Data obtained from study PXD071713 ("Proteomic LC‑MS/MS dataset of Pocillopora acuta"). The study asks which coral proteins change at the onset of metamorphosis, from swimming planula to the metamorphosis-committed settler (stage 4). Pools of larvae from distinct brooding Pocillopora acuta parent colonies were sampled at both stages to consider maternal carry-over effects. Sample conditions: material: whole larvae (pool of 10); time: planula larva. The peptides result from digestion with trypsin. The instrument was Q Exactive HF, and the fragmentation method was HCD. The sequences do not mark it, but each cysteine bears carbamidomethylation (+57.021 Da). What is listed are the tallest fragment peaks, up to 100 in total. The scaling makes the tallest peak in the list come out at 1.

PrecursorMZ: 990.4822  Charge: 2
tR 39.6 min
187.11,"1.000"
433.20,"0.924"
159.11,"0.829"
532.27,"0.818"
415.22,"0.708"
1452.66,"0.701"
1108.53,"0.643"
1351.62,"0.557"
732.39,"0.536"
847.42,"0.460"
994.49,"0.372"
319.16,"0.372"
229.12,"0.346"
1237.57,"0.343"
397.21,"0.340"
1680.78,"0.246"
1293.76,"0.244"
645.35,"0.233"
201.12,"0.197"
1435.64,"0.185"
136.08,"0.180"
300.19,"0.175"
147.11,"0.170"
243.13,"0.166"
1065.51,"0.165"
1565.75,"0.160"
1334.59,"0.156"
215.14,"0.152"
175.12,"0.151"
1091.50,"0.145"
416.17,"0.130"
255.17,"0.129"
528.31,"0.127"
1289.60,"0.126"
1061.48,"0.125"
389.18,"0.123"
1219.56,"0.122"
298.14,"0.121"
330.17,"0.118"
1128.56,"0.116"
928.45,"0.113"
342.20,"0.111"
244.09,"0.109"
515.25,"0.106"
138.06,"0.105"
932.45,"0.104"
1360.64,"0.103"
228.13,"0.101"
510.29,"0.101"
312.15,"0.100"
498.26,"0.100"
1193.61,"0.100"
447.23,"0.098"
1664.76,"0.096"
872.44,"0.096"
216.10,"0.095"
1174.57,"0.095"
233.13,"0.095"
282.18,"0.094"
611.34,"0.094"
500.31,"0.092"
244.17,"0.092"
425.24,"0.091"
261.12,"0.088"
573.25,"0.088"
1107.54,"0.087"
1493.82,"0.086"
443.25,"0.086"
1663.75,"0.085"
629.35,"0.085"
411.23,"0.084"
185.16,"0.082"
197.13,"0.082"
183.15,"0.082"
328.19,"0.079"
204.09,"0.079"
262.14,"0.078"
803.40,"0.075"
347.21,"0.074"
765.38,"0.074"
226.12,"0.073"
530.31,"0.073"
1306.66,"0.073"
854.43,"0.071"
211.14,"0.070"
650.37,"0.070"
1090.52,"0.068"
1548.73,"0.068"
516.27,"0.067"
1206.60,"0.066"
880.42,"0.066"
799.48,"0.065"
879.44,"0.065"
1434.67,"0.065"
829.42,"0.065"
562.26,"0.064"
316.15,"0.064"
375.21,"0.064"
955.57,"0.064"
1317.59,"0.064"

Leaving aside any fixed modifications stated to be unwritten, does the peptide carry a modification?
None.

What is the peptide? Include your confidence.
{"SVIDLTNENFDSIVNGDK": "99%"}

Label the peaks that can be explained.
147.11 y1, 159.11 a2, 187.11 b2, 197.13 internal LT-H2O, 201.12 internal SI, 215.14 internal LT, 216.10 internal TN, 229.12 internal ID, 244.09 internal NE, 262.14 y2, 282.18 b3-H2O, 298.14 internal DSI-H2O, 300.19 b3, 312.15 internal DLT-H2O, 316.15 internal DSI, 319.16 y3, 328.19 internal VID, 330.17 internal DLT, 342.20 internal IDL, 397.21 b4-H2O, 415.22 b4, 433.20 y4, 510.29 b5-H2O, 515.25 y5-NH3, 528.31 b5, 532.27 y5, 611.34 b6-H2O, 629.35 b6, 645.35 y6, 732.39 y7, 847.42 y8, 854.43 b8-H2O, 872.44 b8, 994.49 y9, 1090.52 y10-H2O, 1091.50 y10-NH3, 1108.53 y10, 1219.56 y11-H2O, 1237.57 y11, 1317.59 b12-H2O, 1334.59 y12-NH3, 1351.62 y12, 1435.64 y13-NH3, 1452.66 y13, 1548.73 y14-NH3, 1565.75 y14, 1663.75 y15-NH3, 1664.76 y15-NH3 13C, 1680.78 y15